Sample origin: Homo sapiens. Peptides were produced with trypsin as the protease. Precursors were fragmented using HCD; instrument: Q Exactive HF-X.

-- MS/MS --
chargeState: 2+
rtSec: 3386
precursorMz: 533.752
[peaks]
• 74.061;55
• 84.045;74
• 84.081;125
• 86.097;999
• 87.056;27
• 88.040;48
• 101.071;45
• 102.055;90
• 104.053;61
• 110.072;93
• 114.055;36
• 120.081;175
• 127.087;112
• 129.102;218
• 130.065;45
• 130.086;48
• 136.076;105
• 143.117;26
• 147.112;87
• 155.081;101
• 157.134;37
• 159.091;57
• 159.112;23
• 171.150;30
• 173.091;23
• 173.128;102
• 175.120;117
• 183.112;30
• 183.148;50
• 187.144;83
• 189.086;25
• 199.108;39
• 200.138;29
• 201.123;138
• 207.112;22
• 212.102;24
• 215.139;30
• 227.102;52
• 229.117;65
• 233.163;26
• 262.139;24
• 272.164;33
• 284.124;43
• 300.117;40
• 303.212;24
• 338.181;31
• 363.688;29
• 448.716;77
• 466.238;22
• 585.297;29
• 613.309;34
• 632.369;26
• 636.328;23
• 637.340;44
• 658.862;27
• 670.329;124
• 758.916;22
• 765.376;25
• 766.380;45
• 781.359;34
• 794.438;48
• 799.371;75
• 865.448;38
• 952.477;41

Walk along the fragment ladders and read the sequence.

The precursor, m/z 533.752 with charge state 2+, has neutral mass 1065.489 Da.

The y series is read from the C-terminus and starts from water plus a proton (19.018):
y1 175.120: +156.102 = R
y2 338.181: +163.061 = Y
y3 466.238: +128.057 = Q
y4 613.309: +147.071 = F
y5 670.329: +57.020 = G
y6 799.371: +129.042 = E
Subtracting the last y ion from MH+: 267.13 = an unread stretch

Partial sequence: {267.13}EGFQYR.

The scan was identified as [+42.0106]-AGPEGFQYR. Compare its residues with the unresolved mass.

267.13: [+42.0106]-AGP, 267.122 by calculation
Peptide mass: 1065.488 Da (calculated).

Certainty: secure
Assignments: y1 175.120, y2 338.181, y3 466.238, y4 613.309, y5 670.329, y6 799.371, y7++ 448.716, b1 114.055, y6-H2O 781.359, immonium E-H2O 84.045, immonium Q 101.071, immonium E 102.055, immonium F 120.081, immonium Y 136.076